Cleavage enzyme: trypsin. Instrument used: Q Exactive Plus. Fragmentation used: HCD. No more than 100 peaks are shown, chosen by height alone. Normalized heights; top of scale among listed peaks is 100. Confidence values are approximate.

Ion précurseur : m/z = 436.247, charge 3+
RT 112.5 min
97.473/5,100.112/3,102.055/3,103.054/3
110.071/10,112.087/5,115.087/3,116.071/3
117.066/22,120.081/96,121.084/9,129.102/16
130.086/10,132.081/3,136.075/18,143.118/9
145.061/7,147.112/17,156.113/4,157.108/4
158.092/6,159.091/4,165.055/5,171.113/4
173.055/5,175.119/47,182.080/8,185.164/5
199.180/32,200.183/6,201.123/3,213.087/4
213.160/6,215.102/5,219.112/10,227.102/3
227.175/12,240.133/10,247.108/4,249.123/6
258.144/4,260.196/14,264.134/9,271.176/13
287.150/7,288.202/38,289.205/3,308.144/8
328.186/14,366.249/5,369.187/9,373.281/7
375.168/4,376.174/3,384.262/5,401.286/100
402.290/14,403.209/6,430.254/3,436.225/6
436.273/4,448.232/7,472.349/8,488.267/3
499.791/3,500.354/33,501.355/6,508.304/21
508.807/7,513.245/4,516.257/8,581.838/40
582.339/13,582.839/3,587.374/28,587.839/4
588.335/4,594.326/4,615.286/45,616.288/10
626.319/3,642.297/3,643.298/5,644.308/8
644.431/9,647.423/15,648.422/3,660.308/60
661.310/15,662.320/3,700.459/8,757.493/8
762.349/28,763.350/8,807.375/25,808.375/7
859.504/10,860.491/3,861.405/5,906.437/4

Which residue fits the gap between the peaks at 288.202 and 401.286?
The difference is 113.084, which corresponds to leucine or isoleucine (L/I), residue mass 113.084.

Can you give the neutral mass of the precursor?
1305.719 Da [(m/z − 1.00728) × 3].

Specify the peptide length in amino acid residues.
10 residues long.

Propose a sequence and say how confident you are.
[+57.0215]-SFRPDFVLIR - 0.90

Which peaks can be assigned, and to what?
y1 175.119; y2 288.202; y3 401.286; y4 500.354; y5 647.423; y7 859.504; y7²⁺ 430.254; y8²⁺ 508.304; y9²⁺ 581.838; b1 145.061; b3 448.232; b5 660.308; b6 807.375; b7 906.437; y1-H2O 157.108; y1-NH3 158.092; y2-NH3 271.176; y3-NH3 384.262; y8-NH3²⁺ 499.791; b5-H2O 642.297; a1 117.066; a2 264.134; VL-CO internal 185.164; LI-CO internal 199.180; PD internal 213.087; VL internal 213.160; LI internal 227.175; RPD internal 369.187; FRPD internal 516.257; immonium R-NH3 112.087; immonium F 120.081; immonium F M+1 121.084; LI-CO internal M+1 200.183; y2 M+1 289.205; y3 M+1 402.290; y4 M+1 501.355; y8²⁺ M+1 508.807; y9²⁺ M+1 582.339; y9²⁺ M+2 582.839; y5 M+1 648.422; b5 M+1 661.310; b6 M+1 808.375

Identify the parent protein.
Synapsin-2 (Syn2, Q64332), residues 178 to 187.

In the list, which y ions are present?
y1, y2, y3, y4, y5, y7, y8 and y9.

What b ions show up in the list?
b1, b3, b5, b6 and b7.

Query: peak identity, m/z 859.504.
m/z 859.504 is assigned as y7, that is, the last 7 residues (PDFVLIR), charge 1+.